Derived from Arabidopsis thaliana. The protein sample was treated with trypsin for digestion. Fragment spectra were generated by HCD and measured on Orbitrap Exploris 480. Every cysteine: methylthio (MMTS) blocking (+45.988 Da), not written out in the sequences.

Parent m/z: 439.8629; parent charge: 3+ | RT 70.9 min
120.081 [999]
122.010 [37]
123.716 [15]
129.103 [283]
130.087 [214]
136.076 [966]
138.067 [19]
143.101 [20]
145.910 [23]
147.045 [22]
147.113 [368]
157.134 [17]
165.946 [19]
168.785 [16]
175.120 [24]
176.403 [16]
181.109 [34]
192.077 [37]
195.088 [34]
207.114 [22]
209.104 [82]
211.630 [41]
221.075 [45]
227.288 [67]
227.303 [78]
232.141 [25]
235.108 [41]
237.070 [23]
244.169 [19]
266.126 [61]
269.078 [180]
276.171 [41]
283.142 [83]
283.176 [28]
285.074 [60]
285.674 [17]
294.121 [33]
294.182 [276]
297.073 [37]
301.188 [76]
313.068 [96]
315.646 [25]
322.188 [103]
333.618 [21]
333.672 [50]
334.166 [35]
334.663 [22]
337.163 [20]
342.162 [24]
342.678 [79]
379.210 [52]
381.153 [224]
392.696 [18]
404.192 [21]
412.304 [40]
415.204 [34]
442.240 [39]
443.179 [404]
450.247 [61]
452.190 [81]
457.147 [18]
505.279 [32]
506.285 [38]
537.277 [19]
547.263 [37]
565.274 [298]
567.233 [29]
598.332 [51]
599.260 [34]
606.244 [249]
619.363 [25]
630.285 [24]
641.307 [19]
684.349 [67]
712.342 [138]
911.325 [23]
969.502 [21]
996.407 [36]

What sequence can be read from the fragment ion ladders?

The precursor has m/z 439.8629 and charge 3+, which gives a neutral mass of 1316.567 Da.

Starting from water plus a proton (19.018), the y series reads from the C-terminus:
y1 147.113: +128.095 = K
y2 294.182: +147.069 = F
y3 443.179: +148.997 = C(+45.99)
y4 606.244: +163.065 = Y
y(n) 996.407: +390.163 = a gap, not read here
Mass difference, last y ion to MH+: 321.17 = a gap, not read here

Start at 1.007 (a proton) and follow the b series from the N-terminus:
b(n) 322.188: +321.181 = a gap, not read here
b(n) 379.210: +57.022 = G
b(n) 450.247: +71.037 = A
b(n) 565.274: +115.027 = D
b(n) 712.342: +147.068 = F

The steps fix (321.181 Da)GADFYCFK, where a mass stands for residues that they leave open.

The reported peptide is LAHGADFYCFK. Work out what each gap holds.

LAH accounts for the 321.181 gap (calc. 321.180).
Calculated mass 1316.568 Da; observed 1316.567 Da.

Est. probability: 0.99
Assignments: 147.113 = y1+, 294.182 = y2+, 443.179 = y3+, 606.244 = y4+, 996.407 = y8+, 567.233 = y9++, 322.188 = b3+, 379.210 = b4+, 450.247 = b5+, 565.274 = b6+, 283.142 = b6++, 712.342 = b7+, 129.103 = y1-H2O+, 130.087 = y1-NH3+, 276.171 = y2-H2O+, 547.263 = b6-H2O+, 157.134 = a2+, 537.277 = a6+, 684.349 = a7+, 181.109 = int(AH-CO), 195.088 = int(HG), 209.104 = int(AH), 266.126 = int(AHG), 269.078 = int(CF-CO), 285.074 = int(YC-CO), 297.073 = int(CF), 313.068 = int(YC), 337.163 = int(AHGA), 381.153 = int(HGAD), 120.081 = immonium F, 136.076 = immonium Y